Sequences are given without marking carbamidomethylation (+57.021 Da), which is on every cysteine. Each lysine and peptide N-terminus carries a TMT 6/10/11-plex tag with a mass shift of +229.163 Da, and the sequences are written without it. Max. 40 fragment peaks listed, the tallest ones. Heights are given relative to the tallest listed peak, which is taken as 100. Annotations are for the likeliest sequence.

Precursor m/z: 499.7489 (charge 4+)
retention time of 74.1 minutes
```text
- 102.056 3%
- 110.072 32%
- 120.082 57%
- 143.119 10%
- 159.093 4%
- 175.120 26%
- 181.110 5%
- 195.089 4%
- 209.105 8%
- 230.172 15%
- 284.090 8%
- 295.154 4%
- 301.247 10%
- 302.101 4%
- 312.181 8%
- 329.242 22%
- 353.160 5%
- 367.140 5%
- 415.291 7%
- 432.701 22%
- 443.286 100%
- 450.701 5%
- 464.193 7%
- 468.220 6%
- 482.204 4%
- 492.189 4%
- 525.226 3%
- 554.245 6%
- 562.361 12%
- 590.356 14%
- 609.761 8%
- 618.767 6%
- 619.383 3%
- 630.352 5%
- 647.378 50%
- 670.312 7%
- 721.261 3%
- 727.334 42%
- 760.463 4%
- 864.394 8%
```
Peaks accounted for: y1 +R 175.12, y2 +H 312.18, y5 +GDW 670.31, y6 +G 727.33, y7 +H 864.39, y7++ 432.70, y8++ +A 468.22, y10++ +GD 554.25, y11++ +E 618.77, b1 +V 329.24, b2 +N 443.29, b3 +F 590.36, b4 +G 647.38, b5 +I 760.46, y2-NH3 295.15, y11-H2O++ 609.76, b4-NH3 630.35, a1 301.25, a2 415.29, a3 562.36, a4 619.38, internal-AH-CO 181.11, internal-HG 195.09, internal-AH 209.11, internal-EGD-H2O 284.09, internal-EGD 302.10, internal-HGGD 367.14, immonium E 102.06, immonium H 110.07, immonium F 120.08, immonium W 159.09, cleaved tag 230.17
Potential peptides:
#1 VNFGIEGDAHGGDWHR, probability 99%
Modifications: only the fixed ones
Chemical formula: C85[13C]4H127N26[15N]O26
Calculated monoisotopic mass: 1994.9550 Da
Precursor error: +5.7 ppm
Share of listed intensity explained: 93%
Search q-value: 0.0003
Organism: Desulfitobacterium hafniense
Neutral mass: 1994.966 Da
Order not fixed by the main ion series: G7-D8, G12-W14

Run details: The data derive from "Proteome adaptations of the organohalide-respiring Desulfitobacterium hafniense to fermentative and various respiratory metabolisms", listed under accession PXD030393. Organism(s): Desulfitobacterium hafniense DCB-2. The sample: strain: DCB-2; material: cells; extract: OFF-Gel peptide fraction; fraction: 05. Proteolysis was carried out with trypsin. Instrument used: Orbitrap Fusion Lumos. Fragmentation used: HCD.